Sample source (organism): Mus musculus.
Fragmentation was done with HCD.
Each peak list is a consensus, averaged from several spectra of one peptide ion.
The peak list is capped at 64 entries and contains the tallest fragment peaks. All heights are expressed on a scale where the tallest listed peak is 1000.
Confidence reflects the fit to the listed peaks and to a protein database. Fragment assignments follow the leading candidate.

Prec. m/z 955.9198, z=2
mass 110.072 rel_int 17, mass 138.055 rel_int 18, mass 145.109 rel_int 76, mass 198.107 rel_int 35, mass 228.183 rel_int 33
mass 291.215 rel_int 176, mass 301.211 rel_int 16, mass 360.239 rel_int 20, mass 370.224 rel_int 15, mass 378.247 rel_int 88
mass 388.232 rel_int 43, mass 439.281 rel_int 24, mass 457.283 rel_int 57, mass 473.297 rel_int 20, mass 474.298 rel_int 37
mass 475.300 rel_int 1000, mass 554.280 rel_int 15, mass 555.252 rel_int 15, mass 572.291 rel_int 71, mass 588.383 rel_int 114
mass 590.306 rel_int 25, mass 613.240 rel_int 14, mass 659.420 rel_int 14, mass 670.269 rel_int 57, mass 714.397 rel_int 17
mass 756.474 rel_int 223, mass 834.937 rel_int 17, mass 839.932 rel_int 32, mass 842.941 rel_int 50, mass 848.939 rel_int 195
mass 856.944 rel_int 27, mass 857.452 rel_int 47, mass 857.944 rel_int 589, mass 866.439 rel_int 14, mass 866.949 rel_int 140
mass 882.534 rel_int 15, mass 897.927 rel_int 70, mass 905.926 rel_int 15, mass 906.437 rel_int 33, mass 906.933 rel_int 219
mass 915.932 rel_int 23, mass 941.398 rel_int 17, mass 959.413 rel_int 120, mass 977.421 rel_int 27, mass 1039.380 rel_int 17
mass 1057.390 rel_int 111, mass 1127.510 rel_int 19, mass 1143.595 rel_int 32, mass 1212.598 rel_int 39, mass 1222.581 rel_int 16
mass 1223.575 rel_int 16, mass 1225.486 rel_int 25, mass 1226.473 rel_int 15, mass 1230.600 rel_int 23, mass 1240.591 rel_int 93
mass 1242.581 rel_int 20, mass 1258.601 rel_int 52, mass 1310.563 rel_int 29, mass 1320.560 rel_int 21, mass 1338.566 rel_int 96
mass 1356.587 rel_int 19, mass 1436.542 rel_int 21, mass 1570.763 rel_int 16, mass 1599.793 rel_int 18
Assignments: 291.215 is y(1)+; 378.247 is y(2)+; 475.300 is y(3)+; 588.383 is y(4)+; 659.420 is y(5)+; 756.474 is y(6)+; 301.211 is b(1)+; 670.269 is b(4)+; 1436.542 is b(11)+; 360.239 is y(2)-H2O+; 457.283 is y(3)-H2O+; 1143.595 is y(10)-H3PO4+; 572.291 is b(4)-H3PO4+; 1057.390 is b(8)-H3PO4+; 1225.486 is b(10)-H3PO4+; 613.240 is b(10)-H3PO4++; 1338.566 is b(11)-H3PO4+; 906.933 is precursor-H3PO4++; 145.109 is intact tag; 1226.473 is b(10)-H3PO4+ iso1
Best match: [iTRAQ4plex]-RSS[Phospho]DTC[Carbamidomethyl]GS[Phospho]PALPSK[iTRAQ4plex]
Confidence: about even
Runners-up: [iTRAQ4plex]-RS[Phospho]SDTC[Carbamidomethyl]GS[Phospho]PALPSK[iTRAQ4plex] (about even)
Same sequence; the site is what is uncertain.
Source protein: Amyloid beta A4 precursor protein-binding family B member 1-interacting protein (Apbb1ip, Q8R5A3)
Location: 530-543
Protein's organism: Mus musculus